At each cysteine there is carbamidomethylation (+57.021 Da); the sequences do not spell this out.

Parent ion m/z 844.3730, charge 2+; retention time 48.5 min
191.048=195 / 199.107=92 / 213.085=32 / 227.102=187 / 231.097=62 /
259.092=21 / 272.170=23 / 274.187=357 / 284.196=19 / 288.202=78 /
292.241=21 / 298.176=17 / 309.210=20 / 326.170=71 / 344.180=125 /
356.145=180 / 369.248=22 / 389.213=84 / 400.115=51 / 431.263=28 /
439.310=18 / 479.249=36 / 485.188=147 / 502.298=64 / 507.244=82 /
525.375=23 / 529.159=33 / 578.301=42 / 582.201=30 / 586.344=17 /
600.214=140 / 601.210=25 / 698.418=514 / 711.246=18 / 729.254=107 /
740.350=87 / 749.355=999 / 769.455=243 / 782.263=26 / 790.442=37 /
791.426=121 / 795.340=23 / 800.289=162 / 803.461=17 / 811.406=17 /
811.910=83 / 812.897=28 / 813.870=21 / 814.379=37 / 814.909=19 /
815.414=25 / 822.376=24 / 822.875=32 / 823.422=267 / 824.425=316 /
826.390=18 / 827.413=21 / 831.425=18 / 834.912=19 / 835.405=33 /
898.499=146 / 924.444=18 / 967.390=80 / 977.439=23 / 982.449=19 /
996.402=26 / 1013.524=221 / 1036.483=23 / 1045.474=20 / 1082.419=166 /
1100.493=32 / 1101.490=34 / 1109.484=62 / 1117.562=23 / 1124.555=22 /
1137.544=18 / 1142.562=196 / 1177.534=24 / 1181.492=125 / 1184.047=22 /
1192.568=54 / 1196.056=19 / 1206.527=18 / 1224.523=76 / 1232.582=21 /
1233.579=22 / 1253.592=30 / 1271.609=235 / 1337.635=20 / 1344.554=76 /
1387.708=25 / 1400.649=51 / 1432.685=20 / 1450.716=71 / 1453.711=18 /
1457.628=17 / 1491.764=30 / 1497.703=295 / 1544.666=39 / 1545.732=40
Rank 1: [+43.0058]-M[+15.9949]PEEEDEAPVLDVR
Confidence in the match: very high, 99%
Modifications: carbamylation on the N-terminus and oxidation on M1
Molecular formula: C69H110N18O29S
Theoretical neutral mass: 1686.7407 Da
Mass error: -5.5 ppm
Cleavages seen: 11 of 13
Protein: REST corepressor 1 (RCOR1, Q9UKL0)
Taxon: Homo sapiens
Measured neutral mass: 1686.731 Da
Annotation: 749.355 (y13++), 698.418 (y6), 274.187 (y2), 1497.703 (y13), 769.455 (y7), 1271.609 (y11), 1013.524 (y9), 1142.562 (y10), 191.048 (b1), 227.102 (int. PE), 356.145 (int. PEE), 485.188 (int. PEEE), 898.499 (y8), 600.214 (int. PEEED), 729.254 (int. PEEEDE), 199.107 (int. PE-CO), 740.350 (y13-H2O++), 389.213 (y3), 502.298 (y4), 231.097 (int. EE-CO), 1400.649 (y12), 1253.592 (y11-H2O), 1124.555 (y10-H2O), 259.092 (int. EE)

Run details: Sample from Homo sapiens. Conditions of this sample: strain: BT-474; material: cultured breast cancer cells; extract: full proteome, hydrophilic strong anion exchange fractionation; fraction: 23. The proteins were cleaved with trypsin. Ions fragmented via HCD.